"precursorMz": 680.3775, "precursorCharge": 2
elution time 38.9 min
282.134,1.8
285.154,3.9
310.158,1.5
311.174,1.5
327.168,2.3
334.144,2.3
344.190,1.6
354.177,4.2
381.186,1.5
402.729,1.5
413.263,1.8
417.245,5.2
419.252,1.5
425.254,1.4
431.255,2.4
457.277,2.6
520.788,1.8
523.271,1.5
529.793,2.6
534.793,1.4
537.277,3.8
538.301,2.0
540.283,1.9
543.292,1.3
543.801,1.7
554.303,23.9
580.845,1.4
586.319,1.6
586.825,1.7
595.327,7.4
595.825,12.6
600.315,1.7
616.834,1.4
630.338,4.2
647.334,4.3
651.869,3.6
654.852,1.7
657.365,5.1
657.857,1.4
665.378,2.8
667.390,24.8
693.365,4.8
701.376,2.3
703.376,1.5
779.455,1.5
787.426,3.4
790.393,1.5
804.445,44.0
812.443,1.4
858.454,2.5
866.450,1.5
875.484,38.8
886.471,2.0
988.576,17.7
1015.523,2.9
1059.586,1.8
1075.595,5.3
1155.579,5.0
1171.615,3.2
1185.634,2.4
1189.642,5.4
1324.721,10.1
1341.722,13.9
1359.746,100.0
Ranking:
* GLNSLAHLHLER (0.99)
Modified residues: none; Monoisotopic mass: 1358.7419 Da; Explained intensity: 73%; Bonds covered: 10 of 11; Neutral mass: 1358.740 Da
Identified fragments:
282.134,1.8 <?>
285.154,3.9 <b3>
310.158,1.5 <?>
311.174,1.5 <?>
327.168,2.3 <?>
334.144,2.3 <?>
344.190,1.6 <?>
354.177,4.2 <b4-H2O>
381.186,1.5 <?>
402.729,1.5 <y6++>
413.263,1.8 <?>
417.245,5.2 <y3>
419.252,1.5 <?>
425.254,1.4 <?>
431.255,2.4 <?>
457.277,2.6 <?>
520.788,1.8 <?>
523.271,1.5 <?>
529.793,2.6 <y9-NH3++>
534.793,1.4 <?>
537.277,3.8 <y4-NH3>
538.301,2.0 <y9++>
540.283,1.9 <?>
543.292,1.3 <?>
543.801,1.7 <?>
554.303,23.9 <y4>
580.845,1.4 <?>
586.319,1.6 <y10-H2O++>
586.825,1.7 <y10-H2O++ isotope>
595.327,7.4 <y10++>
595.825,12.6 <?>
600.315,1.7 <?>
616.834,1.4 <?>
630.338,4.2 <?>
647.334,4.3 <?>
651.869,3.6 <y11++>
654.852,1.7 <?>
657.365,5.1 <?>
657.857,1.4 <?>
665.378,2.8 <?>
667.390,24.8 <y5>
693.365,4.8 <b7>
701.376,2.3 <?>
703.376,1.5 <?>
779.455,1.5 <?>
787.426,3.4 <y6-NH3>
790.393,1.5 <?>
804.445,44.0 <y6>
812.443,1.4 <?>
858.454,2.5 <y7-NH3>
866.450,1.5 <?>
875.484,38.8 <y7>
886.471,2.0 <?>
988.576,17.7 <y8>
1015.523,2.9 <?>
1059.586,1.8 <?>
1075.595,5.3 <y9>
1155.579,5.0 <?>
1171.615,3.2 <y10-H2O>
1185.634,2.4 <b11>
1189.642,5.4 <y10>
1324.721,10.1 <?>
1341.722,13.9 <?>
1359.746,100.0 <p>

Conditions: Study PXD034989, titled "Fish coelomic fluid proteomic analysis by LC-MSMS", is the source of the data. Enzyme used for proteolysis: trypsin. The measurements were made on timsTOF Pro.